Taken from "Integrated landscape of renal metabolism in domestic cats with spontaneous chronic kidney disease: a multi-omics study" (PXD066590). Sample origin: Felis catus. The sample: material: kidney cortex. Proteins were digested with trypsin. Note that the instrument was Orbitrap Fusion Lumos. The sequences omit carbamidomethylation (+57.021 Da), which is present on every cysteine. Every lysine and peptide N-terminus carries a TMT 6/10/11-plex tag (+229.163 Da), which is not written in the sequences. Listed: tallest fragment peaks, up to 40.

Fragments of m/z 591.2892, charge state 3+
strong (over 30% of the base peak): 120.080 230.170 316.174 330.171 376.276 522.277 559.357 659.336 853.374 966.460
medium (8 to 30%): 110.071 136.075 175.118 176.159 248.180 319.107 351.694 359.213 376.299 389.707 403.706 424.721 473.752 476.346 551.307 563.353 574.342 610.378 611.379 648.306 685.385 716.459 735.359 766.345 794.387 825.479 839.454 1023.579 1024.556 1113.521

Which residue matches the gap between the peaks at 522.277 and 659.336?
The observed gap, 137.059, agrees with the residue mass of histidine (H), 137.059.

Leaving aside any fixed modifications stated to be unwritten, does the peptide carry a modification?
The answer is no.

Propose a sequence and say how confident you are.
EYHFISTEEMTR
Confidence in the match: 99%
Other candidates: -

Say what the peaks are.
853.374 y7 | 230.170 whole tag | 120.080 immonium F | 659.336 b3 | 330.171 b3++ | 522.277 b2 | 966.460 y8 | 110.071 immonium H | 403.706 b4++ | 136.075 immonium Y | 766.345 y6 | 175.118 y1 | 359.213 b1 | 1113.521 y9

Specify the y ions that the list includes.
y1, y6, y7, y8 and y9.